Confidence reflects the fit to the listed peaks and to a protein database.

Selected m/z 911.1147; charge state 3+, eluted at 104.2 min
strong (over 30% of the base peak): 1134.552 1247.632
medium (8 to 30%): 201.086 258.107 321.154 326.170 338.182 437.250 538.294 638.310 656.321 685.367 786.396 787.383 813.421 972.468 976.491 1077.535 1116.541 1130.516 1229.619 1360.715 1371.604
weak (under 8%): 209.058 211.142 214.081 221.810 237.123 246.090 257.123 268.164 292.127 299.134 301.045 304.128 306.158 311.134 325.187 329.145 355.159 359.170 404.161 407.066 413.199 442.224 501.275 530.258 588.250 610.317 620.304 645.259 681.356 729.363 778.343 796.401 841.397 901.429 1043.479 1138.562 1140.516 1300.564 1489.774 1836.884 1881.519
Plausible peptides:
- GSSPIDVGQAMAEGAILGTYQFTVYR 99%
Molecular formula: C121H187N31O39S; Precursor error: -3.7 ppm; Protein match: Probable cytosol aminopeptidase (pepA, A0A0K2G6Y2); Location: 123-148; Species: Nitrospira moscoviensis
Interpreted peaks:
338.182 → y2
437.250 → y3
538.294 → y4
685.367 → y5
813.421 → y6
976.491 → y7
1077.535 → y8
1134.552 → y9
1247.632 → y10
1360.715 → y11
329.145 → b4
442.224 → b5
656.321 → b7
841.397 → b9
1043.479 → b11
1300.564 → b14
1371.604 → b15
321.154 → y2-17
796.401 → y6-17
530.258 → y8-18(2+)
1116.541 → y9-18
1229.619 → y10-18
901.429 → y16-18(2+)
214.081 → b3-18
311.134 → b4-18
638.310 → b7-18
201.086 → internal AE
211.142 → internal PI
257.123 → internal GQA
258.107 → internal AEG
292.127 → internal YQ
326.170 → internal PID
413.199 → internal SPID
610.317 → internal PIDVGQ

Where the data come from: Taxonomy: Nitrospira moscoviensis. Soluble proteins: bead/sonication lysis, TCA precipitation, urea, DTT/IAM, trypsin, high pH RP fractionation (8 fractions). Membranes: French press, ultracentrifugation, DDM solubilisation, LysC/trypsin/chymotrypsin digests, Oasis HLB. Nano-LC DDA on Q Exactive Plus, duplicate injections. Recorded for this sample: run type: fraction series; strain: M-1; genome: NZ_CP011801.1; material: cells; medium: NOB mineral salts medium with nitrite; setting: membrane bioreactor, steady state; extract: soluble protein fraction, high pH reversed-phase fractionated; fraction: high pH fraction 7. Digestion enzyme: trypsin.